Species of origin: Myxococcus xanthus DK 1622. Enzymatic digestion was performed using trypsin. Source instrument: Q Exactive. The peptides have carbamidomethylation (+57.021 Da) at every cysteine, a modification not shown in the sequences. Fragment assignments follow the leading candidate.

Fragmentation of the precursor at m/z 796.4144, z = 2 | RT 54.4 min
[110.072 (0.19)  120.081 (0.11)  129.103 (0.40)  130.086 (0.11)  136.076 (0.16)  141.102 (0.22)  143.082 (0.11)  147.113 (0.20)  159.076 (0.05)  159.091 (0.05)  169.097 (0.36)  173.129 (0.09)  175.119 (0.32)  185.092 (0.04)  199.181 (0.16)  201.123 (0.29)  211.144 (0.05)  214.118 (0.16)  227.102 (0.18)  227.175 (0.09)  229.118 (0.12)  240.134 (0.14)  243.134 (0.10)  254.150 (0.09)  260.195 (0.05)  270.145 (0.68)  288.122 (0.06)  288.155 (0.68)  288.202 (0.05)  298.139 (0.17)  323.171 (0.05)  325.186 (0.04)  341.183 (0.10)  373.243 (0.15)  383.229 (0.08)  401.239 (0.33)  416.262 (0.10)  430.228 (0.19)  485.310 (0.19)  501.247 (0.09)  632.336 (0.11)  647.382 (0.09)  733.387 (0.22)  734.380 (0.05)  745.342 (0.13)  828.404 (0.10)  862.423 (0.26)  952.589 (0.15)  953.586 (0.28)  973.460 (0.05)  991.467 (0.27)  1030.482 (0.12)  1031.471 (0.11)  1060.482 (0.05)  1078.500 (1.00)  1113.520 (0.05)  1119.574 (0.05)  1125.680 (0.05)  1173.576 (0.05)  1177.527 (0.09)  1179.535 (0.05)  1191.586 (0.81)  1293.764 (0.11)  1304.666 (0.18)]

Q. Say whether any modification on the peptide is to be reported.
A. No reportable modification.

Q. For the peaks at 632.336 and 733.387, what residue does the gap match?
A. The two peaks differ by 101.051; this matches threonine (T), residue mass 101.048.

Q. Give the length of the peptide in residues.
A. 14 residues long.

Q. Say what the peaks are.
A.
1078.50,y9+
1191.59,y10+
270.15,b3-H2O+
288.16,b3+
401.24,b4+
175.12,y1+
201.12,int. SL
991.47,y8+
862.42,y7+
733.39,y6+
1304.67,y11+
199.18,int. LI-CO
373.24,a4+
632.34,y5+
416.26,y3+
173.13,int. SL-CO
227.18,int. LI
383.23,b4-H2O+
288.20,y2+
1173.58,y10-H2O+
1060.48,y9-H2O+
973.46,y8-H2O+

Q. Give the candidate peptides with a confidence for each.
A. SSLILSEETSEQLR (99%)

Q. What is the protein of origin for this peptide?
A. Non-ribosomal peptide synthase (MXAN_4595, Q1D3L0), residues 228 to 241.